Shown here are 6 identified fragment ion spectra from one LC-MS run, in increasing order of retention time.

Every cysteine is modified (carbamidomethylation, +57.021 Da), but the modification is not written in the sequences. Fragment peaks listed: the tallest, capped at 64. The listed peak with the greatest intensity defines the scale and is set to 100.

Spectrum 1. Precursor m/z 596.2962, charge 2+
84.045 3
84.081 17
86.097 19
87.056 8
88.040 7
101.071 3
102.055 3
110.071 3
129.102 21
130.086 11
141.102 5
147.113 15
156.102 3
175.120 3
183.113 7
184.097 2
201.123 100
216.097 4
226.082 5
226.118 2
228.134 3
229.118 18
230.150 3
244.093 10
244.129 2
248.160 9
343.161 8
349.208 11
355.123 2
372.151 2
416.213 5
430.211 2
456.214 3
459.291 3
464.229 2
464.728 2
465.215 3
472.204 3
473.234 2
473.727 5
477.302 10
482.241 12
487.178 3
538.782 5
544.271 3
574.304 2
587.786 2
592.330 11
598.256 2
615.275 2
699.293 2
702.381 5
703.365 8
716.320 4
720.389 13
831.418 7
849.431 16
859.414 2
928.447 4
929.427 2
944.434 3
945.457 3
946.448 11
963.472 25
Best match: DLNEQDKTTK
Confidence in the match: confident
Modifications: none
Calculated mass: 1190.5779 Da
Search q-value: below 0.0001
Protein's organism: Mytilus edulis
Stretches of unproven order: none
Identified fragments: 84.045 -> imm E-H2O, 84.081 -> imm K-NH3, 86.097 -> imm L/I, 87.056 -> imm N, 88.040 -> a1, 101.071 -> imm Q, 102.055 -> imm E, 129.102 -> y1-H2O, 130.086 -> y1-NH3, 147.113 -> y1, 201.123 -> a2, 216.097 -> internal NE-CO, 226.082 -> internal NE-H2O, 228.134 -> internal LN, 229.118 -> b2, 230.150 -> y2-H2O, 244.093 -> internal NE, 244.129 -> internal DK, 248.160 -> y2, 343.161 -> b3, 349.208 -> y3, 372.151 -> internal NEQ, 416.213 -> y7-H2O^2, 459.291 -> y4-H2O, 472.204 -> b4, 473.234 -> y8-H2O^2, 473.727 -> y8-NH3^2, 477.302 -> y4, 482.241 -> y8^2, 487.178 -> internal NEQD, 538.782 -> y9^2, 587.786 -> p-NH3^2, 592.330 -> y5, 702.381 -> y6-H2O, 703.365 -> y6-NH3, 720.389 -> y6, 831.418 -> y7-H2O, 849.431 -> y7, 944.434 -> b8, 945.457 -> y8-H2O, 946.448 -> y8-NH3, 963.472 -> y8

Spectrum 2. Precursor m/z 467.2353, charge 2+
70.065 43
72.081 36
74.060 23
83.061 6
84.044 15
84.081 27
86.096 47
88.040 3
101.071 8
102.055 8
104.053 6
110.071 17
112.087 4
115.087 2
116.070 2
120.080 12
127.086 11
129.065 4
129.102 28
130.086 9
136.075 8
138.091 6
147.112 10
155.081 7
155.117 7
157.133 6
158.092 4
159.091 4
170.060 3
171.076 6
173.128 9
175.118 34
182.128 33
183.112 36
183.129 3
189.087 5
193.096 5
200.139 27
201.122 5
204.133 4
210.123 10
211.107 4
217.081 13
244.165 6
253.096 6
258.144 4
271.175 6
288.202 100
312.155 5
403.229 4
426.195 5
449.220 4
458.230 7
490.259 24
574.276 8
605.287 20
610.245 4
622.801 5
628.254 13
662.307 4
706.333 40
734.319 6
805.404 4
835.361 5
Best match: QVTDSDIR
Confidence in the match: confident
Modifications: none
Calculated mass: 932.4563 Da
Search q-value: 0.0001
Stretches of unproven order: none
Identified fragments: 72.081 -> imm V, 74.060 -> imm T, 84.044 -> imm Q-NH3, 86.096 -> imm L/I, 88.040 -> imm D, 101.071 -> a1, 112.087 -> imm R-NH3, 158.092 -> y1-NH3, 173.128 -> internal VT-CO, 175.118 -> y1, 183.112 -> internal VT-H2O, 189.087 -> internal TD-CO, 200.139 -> a2, 201.122 -> internal VT, 210.123 -> b2-H2O, 211.107 -> b2-NH3, 217.081 -> internal TD, 271.175 -> y2-NH3, 288.202 -> y2, 312.155 -> b3-NH3, 403.229 -> y3, 426.195 -> b4-H2O, 458.230 -> p-H2O^2, 490.259 -> y4, 605.287 -> y5, 628.254 -> b6-H2O, 706.333 -> y6, 805.404 -> y7

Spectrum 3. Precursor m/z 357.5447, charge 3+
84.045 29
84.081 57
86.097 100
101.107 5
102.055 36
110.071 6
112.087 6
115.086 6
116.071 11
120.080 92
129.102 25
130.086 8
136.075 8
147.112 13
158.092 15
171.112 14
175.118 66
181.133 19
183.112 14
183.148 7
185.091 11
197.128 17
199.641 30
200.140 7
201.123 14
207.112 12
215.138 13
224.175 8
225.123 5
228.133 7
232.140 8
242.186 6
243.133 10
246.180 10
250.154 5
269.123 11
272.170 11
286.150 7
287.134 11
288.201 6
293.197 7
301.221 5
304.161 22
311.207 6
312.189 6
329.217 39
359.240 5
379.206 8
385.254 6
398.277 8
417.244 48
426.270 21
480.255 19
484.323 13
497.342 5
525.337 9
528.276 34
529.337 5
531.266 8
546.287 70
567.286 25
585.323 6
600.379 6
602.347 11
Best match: KISPVELER
Confidence in the match: confident
Modifications: none
Calculated mass: 1069.6132 Da
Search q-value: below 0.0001
Protein's organism: Mytilus edulis
Stretches of unproven order: K1-I2
Identified fragments: 84.045 -> imm E-H2O, 84.081 -> imm K-NH3, 86.097 -> imm L/I, 101.107 -> a1, 102.055 -> imm E, 112.087 -> imm R-NH3, 158.092 -> y1-NH3, 175.118 -> y1, 183.112 -> internal IS-H2O, 185.091 -> internal SP, 197.128 -> internal PV, 201.123 -> internal IS, 215.138 -> internal EL-CO, 224.175 -> b2-H2O, 225.123 -> internal EL-H2O, 242.186 -> b2, 243.133 -> internal EL, 286.150 -> y2-H2O, 287.134 -> y2-NH3, 301.221 -> a3, 304.161 -> y2, 311.207 -> b3-H2O, 312.189 -> b3-NH3, 329.217 -> b3, 398.277 -> a4, 417.244 -> y3, 426.270 -> b4, 497.342 -> a5, 525.337 -> b5, 528.276 -> y4-H2O, 546.287 -> y4

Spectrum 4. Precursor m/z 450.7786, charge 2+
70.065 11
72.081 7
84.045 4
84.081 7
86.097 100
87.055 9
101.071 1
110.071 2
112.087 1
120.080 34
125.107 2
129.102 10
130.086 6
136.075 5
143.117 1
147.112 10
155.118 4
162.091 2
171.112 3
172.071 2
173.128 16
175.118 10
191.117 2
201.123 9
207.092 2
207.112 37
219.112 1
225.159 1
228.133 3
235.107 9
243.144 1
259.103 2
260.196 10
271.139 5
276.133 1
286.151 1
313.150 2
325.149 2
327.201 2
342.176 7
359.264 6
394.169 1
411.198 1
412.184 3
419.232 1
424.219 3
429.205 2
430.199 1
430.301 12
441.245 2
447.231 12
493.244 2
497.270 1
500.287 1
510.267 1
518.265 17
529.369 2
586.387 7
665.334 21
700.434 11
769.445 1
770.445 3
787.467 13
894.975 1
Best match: LSNGVAVLK
Confidence in the match: confident
Modifications: none
Calculated mass: 899.5440 Da
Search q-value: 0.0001
Protein's organism: Mytilus edulis
Stretches of unproven order: none
Identified fragments: 72.081 -> imm V, 84.081 -> imm K-NH3, 86.097 -> imm L/I, 87.055 -> imm N, 129.102 -> y1-H2O, 130.086 -> y1-NH3, 143.117 -> internal VA-CO, 147.112 -> y1, 171.112 -> internal VA, 172.071 -> internal NG, 173.128 -> a2, 201.123 -> b2, 228.133 -> internal GVA, 259.103 -> internal SNG, 260.196 -> y2, 271.139 -> internal NGV, 327.201 -> internal GVAV, 342.176 -> internal NGVA, 359.264 -> y3, 430.301 -> y4, 529.369 -> y5, 586.387 -> y6, 700.434 -> y7, 770.445 -> y8-NH3, 787.467 -> y8

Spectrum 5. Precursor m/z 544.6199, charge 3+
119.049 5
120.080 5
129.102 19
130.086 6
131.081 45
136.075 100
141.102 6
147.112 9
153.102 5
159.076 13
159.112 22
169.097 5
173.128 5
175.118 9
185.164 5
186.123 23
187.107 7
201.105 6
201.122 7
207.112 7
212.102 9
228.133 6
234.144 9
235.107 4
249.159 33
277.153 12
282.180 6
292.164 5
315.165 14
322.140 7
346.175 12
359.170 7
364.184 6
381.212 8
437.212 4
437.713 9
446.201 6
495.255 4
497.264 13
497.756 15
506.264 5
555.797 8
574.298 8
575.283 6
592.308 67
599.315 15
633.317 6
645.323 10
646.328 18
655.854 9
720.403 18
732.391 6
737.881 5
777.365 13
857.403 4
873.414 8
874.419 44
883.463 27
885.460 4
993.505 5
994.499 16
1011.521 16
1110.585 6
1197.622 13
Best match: SAYLSVQYKPNFSK
Confidence in the match: confident
Modifications: none
Calculated mass: 1630.8355 Da
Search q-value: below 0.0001
Protein's organism: Mytilus edulis
Stretches of unproven order: S1-A2
Identified fragments: 120.080 -> imm F, 129.102 -> y1-H2O, 130.086 -> y1-NH3, 131.081 -> a2, 136.075 -> imm Y, 147.112 -> y1, 159.076 -> b2, 159.112 -> internal SV-CO, 169.097 -> internal SV-H2O, 173.128 -> internal LS-CO, 187.107 -> internal SV, 201.122 -> internal LS, 207.112 -> internal AY-CO, 212.102 -> internal PN, 228.133 -> internal VQ, 234.144 -> y2, 235.107 -> internal AY, 249.159 -> internal YL-CO, 277.153 -> internal YL, 292.164 -> internal YK, 315.165 -> internal SVQ, 322.140 -> b3, 359.170 -> internal PNF, 364.184 -> y3-NH3, 381.212 -> y3, 446.201 -> internal PNFS, 495.255 -> y4, 497.264 -> y8-H2O^2, 497.756 -> y8-NH3^2, 506.264 -> y8^2, 555.797 -> y9^2, 574.298 -> y5-H2O, 575.283 -> y5-NH3, 592.308 -> y5, 599.315 -> y10^2, 655.854 -> y11^2, 720.403 -> y6, 883.463 -> y7, 993.505 -> y8-H2O, 994.499 -> y8-NH3, 1011.521 -> y8, 1110.585 -> y9, 1197.622 -> y10

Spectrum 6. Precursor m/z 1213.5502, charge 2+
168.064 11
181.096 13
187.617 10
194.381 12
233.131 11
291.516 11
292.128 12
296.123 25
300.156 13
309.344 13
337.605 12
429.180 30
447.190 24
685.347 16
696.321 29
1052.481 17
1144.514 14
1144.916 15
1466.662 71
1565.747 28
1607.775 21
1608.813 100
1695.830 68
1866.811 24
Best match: EGIM[Oxidation]IGEDVGEDLEQVEEYQK
Confidence in the match: probable
Modifications: oxidation on M4
Calculated mass: 2425.0843 Da
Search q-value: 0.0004
Protein's organism: Mytilus edulis
Stretches of unproven order: E1-I3, G6-D8, G10-L13, E14-V16, E17-K21
Identified fragments: 300.156 -> b3, 429.180 -> b4-H2O, 447.190 -> b4, 696.321 -> y5, 1052.481 -> y8, 1466.662 -> y12, 1565.747 -> y13, 1866.811 -> y16

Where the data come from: The sample derives from Mytilus edulis. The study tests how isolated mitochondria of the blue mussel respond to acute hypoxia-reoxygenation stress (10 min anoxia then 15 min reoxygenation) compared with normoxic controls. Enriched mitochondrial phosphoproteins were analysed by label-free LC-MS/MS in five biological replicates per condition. Conditions of this sample: material: digestive gland mitochondria; extract: phosphoprotein enrichment; treatment: hypoxia-reoxygenation (10 min anoxia, 15 min reoxygenation). The peptides come from proteins digested with trypsin. The instrument used was Q Exactive.